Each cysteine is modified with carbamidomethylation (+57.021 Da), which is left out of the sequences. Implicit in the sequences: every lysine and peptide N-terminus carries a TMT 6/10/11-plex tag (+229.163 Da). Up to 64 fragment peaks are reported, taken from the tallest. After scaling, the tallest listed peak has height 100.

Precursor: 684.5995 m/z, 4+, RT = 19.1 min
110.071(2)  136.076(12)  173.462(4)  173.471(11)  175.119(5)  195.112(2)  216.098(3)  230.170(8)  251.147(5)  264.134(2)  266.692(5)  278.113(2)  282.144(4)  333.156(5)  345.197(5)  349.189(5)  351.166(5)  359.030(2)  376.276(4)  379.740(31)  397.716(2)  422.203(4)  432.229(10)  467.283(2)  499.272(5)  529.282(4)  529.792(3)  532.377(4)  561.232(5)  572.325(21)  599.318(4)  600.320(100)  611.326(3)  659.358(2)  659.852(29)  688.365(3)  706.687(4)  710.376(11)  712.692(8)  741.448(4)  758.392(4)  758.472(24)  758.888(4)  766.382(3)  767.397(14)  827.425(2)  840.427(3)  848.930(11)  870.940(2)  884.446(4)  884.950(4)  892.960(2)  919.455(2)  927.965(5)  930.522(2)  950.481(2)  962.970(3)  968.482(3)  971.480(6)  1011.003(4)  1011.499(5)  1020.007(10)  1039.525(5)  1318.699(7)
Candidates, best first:
1. DSPAPPSSAYNTPYQGDPEKR (confidence 99%)
PTMs: only the fixed ones
Precursor mass error: +3.1 ppm
Share of listed intensity explained: 83%
Cleavages seen: 18 of 20
Protein: Putative transcription elongation factor (CTHT_0060860, G0SF55)
Protein positions: 108-128
Organism: Chaetomium thermophilum
Observed mass: 2734.369 Da
Ions assigned: {"imm. Y": 136.08, "y1": 175.12, "internal-PP": 195.11, "internal-NT": 216.10, "whole tag": 230.17, "internal-PPS-18": 264.13, "y2(2+)": 266.69, "internal-YN": 278.11, "internal-PPS": 282.14, "b1": 345.20, "y4(2+)": 379.74, "b2": 432.23, "b3": 529.28, "y7(2+)": 529.79, "y2": 532.38, "internal-PYQGD": 561.23, "a4": 572.33, "b4": 600.32, "y8(2+)": 611.33, "y9(2+)": 659.85, "y10(2+)": 710.38, "y17(3+)": 712.69, "y4-17": 741.45, "y11-18(2+)": 758.39, "y4": 758.47, "y11-17(2+)": 758.89, "y11(2+)": 767.40, "y12(2+)": 848.93, "y13(2+)": 884.45, "y13(2+) iso1": 884.95, "y14-17(2+)": 919.46, "y14(2+)": 927.97, "y6": 930.52, "b8-18": 950.48, "y15-17(2+)": 962.97, "b8": 968.48, "y15(2+)": 971.48, "y16-18(2+)": 1011.00, "y16-17(2+)": 1011.50, "y16(2+)": 1020.01, "b9": 1039.53, "y9": 1318.70}

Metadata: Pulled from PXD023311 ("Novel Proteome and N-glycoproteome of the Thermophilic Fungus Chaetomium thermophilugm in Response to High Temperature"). The sample is from Thermochaetoides thermophila. The study asks how the thermophilic fungus Chaetomium thermophilum adapts to high temperature. Mycelia grown for 3 days at the minimum, optimum and maximum growth temperatures (30, 50 and 55 °C) were compared by TMT-labelled quantitative proteomics and HILIC-enriched N-glycoproteomics. Sample details: strain: CGMCC 3.17990; material: mycelium; medium: CCM medium; time: 3 days growth; temperature: 30, 50 and 55 °C mixed in one TMT set; fraction: 4. The digest was prepared with trypsin. Instrument = Q Exactive Plus; fragmentation = HCD.